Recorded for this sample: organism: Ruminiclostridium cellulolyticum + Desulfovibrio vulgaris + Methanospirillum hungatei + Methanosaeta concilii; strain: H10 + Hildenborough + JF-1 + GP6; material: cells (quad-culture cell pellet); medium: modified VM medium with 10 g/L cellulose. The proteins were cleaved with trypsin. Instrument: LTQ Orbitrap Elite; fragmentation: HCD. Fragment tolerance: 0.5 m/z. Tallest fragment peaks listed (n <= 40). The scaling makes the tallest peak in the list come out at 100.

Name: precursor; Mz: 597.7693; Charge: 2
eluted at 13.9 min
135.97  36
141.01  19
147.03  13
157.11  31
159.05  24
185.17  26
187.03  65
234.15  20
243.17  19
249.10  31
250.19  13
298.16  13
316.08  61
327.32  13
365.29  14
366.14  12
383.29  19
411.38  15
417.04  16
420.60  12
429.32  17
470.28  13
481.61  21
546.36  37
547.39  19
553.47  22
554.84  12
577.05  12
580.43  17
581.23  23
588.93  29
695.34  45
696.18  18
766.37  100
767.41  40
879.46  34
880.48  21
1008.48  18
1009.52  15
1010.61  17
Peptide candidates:
1. ADELANSEMSK: almost certain, 99%
Molecular formula: C47H79N13O21S
Precursor mass error: +0.5 ppm
Backbone bonds with an ion: 8 of 10
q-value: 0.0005
Species: Ruminiclostridium cellulolyticum
Fragment annotation:
  147.03 y1
  159.05 a2
  187.03 b2
  234.15 y2
  298.16 b3-18
  316.08 b3
  365.29 y3
  429.32 b4
  581.23 y5
  588.93 parent-18(2+)
  695.34 y6
  696.18 y6 13C
  766.37 y7
  767.41 y7 13C
  879.46 y8
  880.48 y8 13C
  1008.48 y9